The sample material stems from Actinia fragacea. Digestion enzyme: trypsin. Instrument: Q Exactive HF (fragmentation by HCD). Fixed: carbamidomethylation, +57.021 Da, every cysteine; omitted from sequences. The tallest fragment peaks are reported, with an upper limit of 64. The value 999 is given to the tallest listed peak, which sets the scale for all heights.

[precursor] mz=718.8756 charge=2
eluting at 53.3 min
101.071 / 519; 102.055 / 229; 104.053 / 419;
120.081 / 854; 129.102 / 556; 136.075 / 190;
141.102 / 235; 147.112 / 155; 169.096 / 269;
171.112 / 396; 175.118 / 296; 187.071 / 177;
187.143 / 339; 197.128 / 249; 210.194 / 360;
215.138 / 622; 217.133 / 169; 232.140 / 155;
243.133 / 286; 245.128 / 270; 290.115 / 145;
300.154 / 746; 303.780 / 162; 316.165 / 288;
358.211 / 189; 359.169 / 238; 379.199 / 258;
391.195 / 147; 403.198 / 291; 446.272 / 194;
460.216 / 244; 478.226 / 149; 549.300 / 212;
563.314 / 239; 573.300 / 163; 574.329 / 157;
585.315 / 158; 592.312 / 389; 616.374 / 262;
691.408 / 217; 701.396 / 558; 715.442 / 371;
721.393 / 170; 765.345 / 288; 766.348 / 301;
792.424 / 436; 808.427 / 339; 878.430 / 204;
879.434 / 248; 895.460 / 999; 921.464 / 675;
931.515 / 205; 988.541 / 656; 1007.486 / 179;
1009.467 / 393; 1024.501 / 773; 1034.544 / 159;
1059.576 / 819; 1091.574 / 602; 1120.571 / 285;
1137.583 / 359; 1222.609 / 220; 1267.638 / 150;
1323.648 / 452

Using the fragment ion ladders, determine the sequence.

The 2+ precursor at m/z 718.8756 corresponds to a neutral mass of 1435.737 Da.

y series, C-terminal end first, starting from the mass of water plus a proton (19.018):
y1 175.118: +156.100 = R
y? 446.272: +271.154 = a stretch that the mass alone does not identify
y? 574.329: +128.057 = Q
y? 721.393: +147.064 = F
y? 808.427: +87.034 = S
y? 895.460: +87.033 = S
y? 1024.501: +129.041 = E
y? 1137.583: +113.082 = L/I
y? 1323.648: +186.065 = possibly W, or A + D, or E + G
MH+ minus the last y ion: 113.10 = L/I

b series, N-terminal end first, starting from the mass of a proton (1.007):
b2 171.112: +170.105 = possibly A + V, or G + L/I
b3 300.154: +129.042 = E

b 171.112 plus y 1323.648 differs from the neutral mass plus two protons by 57.01 = G

These singly charged ions give only part of the sequence: LGELESSFQ(271.154 Da)R. L stands for leucine or isoleucine, which have the same mass.

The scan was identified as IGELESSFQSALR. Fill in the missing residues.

SAL weighs 271.153, for the gap of 271.154.
Its calculated mass is 1435.731 Da, and the precursor gives 1435.737.

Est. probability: 0.90
Assigned peaks: 175.12 y1, 446.27 y4, 574.33 y5, 721.39 y6, 808.43 y7, 895.46 y8, 1024.50 y9, 1137.58 y10, 1323.65 y12, 171.11 b2, 300.15 b3, 878.43 y8-NH3, 101.07 immonium Q, 102.06 immonium E, 120.08 immonium F